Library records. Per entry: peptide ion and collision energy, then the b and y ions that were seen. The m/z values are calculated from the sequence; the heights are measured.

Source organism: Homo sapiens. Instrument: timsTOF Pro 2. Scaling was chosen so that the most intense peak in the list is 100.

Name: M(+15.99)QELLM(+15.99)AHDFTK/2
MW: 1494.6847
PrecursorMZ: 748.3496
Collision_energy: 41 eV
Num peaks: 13
395.229 54 y3
405.144 98 b3
518.228 82 b4
631.312 56 b5
647.315 37 y5
718.352 40 y6
778.347 55 b6
849.384 61 b7
865.387 31 y7
978.471 100 y8
1091.555 39 y9
1101.470 23 b9
1220.598 29 y10

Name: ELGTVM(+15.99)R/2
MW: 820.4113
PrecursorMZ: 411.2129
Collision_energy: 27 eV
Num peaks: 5
322.154 40 y2
421.223 58 y3
522.270 69 y4
579.292 100 y5
692.376 26 y6

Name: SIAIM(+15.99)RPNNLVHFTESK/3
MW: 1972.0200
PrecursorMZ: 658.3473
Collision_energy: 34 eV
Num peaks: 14
374.685 71 y6 2+
464.235 75 y4
507.263 86 b9 2+
611.304 54 y5
681.869 18 b12 2+
748.362 44 y6
794.899 62 y13 2+
847.431 41 y7
851.441 47 y14 2+
886.959 100 y15 2+
943.501 69 y16 2+
1013.520 21 b9
1126.604 44 b10
1225.672 48 b11

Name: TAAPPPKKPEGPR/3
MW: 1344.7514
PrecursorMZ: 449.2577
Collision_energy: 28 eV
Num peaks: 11
341.182 44 b4
454.769 36 y8 2+
458.236 45 y4
503.296 43 y9 2+
551.822 100 y10 2+
555.289 72 y5
587.341 54 y11 2+
683.383 27 y6
811.478 38 y7
908.531 45 y8
1005.584 51 y9

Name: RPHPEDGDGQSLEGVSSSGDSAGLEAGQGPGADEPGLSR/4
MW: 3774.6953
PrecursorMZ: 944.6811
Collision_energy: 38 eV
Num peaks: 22
499.749 57 y10 2+
528.259 35 y11 2+
529.309 35 y5
620.799 52 y13 2+
656.318 69 y14 2+
658.352 23 y6
709.818 27 b13 2+
773.379 42 y7
787.863 100 b15 2+
789.364 52 b7
844.416 13 y8
874.895 92 b17 2+
998.490 58 y10
1055.512 31 y11
1101.499 41 y24 2+
1111.981 34 b23 2+
1168.523 13 b24 2+
1297.073 38 b27 2+
1311.629 38 y14
1361.103 16 b28 2+
1389.614 57 b29 2+
1440.671 27 y15

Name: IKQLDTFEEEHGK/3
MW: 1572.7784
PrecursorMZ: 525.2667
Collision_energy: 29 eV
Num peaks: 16
341.193 71 y3
438.198 74 y7 2+
470.236 39 y4
488.722 97 y8 2+
598.356 82 b5
599.278 50 y5
602.778 100 y10 2+
666.807 88 y11 2+
699.404 68 b6
728.321 48 y6
730.854 68 y12 2+
846.472 57 b7
875.389 86 y7
1091.464 11 y9
1204.548 27 y10
1233.600 10 b10

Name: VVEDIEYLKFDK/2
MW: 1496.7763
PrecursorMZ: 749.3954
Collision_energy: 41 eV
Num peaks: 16
199.144 34 b2
328.187 62 b3
409.208 63 y3
443.214 54 b4
537.303 76 y4
650.387 64 y5
685.340 52 b6
813.451 52 y6
848.404 16 b7
942.493 47 y7
961.488 51 b8
1055.577 61 y8
1170.604 76 y9
1236.651 100 b10
1299.647 36 y10
1398.715 56 y11

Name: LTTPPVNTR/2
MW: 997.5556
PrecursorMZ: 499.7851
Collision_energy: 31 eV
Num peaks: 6
390.210 21 y3
489.278 42 y4
586.331 100 y5
683.383 67 y6
784.431 49 y7
885.479 63 y8

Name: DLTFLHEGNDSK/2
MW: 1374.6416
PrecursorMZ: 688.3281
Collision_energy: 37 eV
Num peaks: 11
520.236 15 y5
590.318 40 b5
649.279 38 y6
727.377 49 b6
786.338 100 y7
856.420 40 b7
899.422 14 y8
1046.490 21 y9
1142.511 22 b10
1147.538 51 y10
1229.543 16 b11

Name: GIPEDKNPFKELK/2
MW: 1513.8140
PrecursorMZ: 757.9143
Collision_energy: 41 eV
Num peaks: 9
389.239 100 y3
517.334 63 y4
754.373 84 b7
761.456 40 y6
875.499 54 y7
1003.594 53 y8
1118.620 55 y9
1255.632 33 b11
1344.716 72 y11